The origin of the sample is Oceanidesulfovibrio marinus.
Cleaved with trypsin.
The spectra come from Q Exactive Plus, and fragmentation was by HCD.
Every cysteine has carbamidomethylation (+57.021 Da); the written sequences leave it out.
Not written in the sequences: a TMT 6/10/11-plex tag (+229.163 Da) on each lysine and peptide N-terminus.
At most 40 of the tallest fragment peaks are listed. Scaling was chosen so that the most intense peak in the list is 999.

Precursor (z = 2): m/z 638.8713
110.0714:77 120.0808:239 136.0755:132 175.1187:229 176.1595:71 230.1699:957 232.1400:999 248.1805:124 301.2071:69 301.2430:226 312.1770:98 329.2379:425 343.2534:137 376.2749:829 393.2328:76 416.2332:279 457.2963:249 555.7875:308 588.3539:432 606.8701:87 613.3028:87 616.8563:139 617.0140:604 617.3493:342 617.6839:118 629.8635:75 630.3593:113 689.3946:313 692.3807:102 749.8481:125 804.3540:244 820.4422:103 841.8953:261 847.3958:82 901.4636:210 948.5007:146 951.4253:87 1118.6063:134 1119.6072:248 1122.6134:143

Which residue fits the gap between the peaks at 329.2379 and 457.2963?
The gap amounts to 128.0584; the matching residue is glutamine (Q) at residue mass 128.0586.

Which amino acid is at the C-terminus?
Residue: lysine (K).

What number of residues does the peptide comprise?
7 residues in total.

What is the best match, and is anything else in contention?
1. VQMTPDK: good

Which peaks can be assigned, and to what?
tag ion 230.1699
y1+ 376.2749
y3+ 588.3539
b1+ 329.2379
b2+ 457.2963
a1+ 301.2430
b6+ 901.4636
y6+ 948.5007
precursor-NH3++ 630.3593
y5+ 820.4422
precursor-H2O++ 629.8635

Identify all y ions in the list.
y1, y3, y5 and y6.

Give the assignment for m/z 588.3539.
The ion at m/z 588.3539 is y3+, corresponding to the last 3 residues (PDK), charge 1+.

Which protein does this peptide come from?
MoxR family ATPase (E8L03_00260, A0ABX6NA22), residues 66 to 72; number of other genes with the same peptide: 1.